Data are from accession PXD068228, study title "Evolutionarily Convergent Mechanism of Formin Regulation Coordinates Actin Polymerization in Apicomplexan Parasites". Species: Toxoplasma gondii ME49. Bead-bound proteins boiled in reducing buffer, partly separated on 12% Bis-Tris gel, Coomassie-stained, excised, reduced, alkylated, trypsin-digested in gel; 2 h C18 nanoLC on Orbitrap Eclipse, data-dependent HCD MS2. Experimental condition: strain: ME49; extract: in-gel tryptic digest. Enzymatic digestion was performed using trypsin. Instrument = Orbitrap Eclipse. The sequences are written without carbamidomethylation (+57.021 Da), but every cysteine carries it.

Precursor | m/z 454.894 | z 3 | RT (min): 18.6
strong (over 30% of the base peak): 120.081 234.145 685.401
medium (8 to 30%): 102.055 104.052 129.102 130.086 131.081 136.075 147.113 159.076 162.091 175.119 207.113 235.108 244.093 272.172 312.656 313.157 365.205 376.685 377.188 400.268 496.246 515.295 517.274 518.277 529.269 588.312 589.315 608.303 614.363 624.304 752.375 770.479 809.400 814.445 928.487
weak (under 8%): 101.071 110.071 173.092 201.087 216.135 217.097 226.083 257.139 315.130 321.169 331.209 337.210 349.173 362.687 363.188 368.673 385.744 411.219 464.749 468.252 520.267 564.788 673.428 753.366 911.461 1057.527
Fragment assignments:
mz,ion
175.119,y1 +R
272.172,y2 +P
400.268,y3 +K
515.295,y4 +D
614.363,y5 +V
685.401,y6 +A
814.445,y7 +E
928.487,y8 +N
464.749,y8^2
1057.527,y9 +E
529.269,y9^2
564.788,y10^2 +A
608.303,y11^2 +S
235.108,b2 +FS
911.461,y8-17
520.267,y9-18^2
217.097,b2-18
207.113,a2
131.081,int. SA-28
159.076,int. SA
173.092,int. AE-28
201.087,int. AE
226.083,int. EN-18
244.093,int. EN
315.130,int. AEN
102.055,imm E
120.081,imm F
Possible peptides:
* FSAENEAVDKPR: 99%
Mods: none
Intensity explained: 50%
Source protein: Transmembrane protein (TGME49_233220, S8F2E2)
Location: 286-297
Taxon: Toxoplasma gondii
Observed mass: 1361.660 Da
Likely co-fragmented peptide: RAHMQQLFDSK (3+), giving y1 147.113, y2 234.145, y3 349.173, b3 365.205, b4 496.246, b5 624.304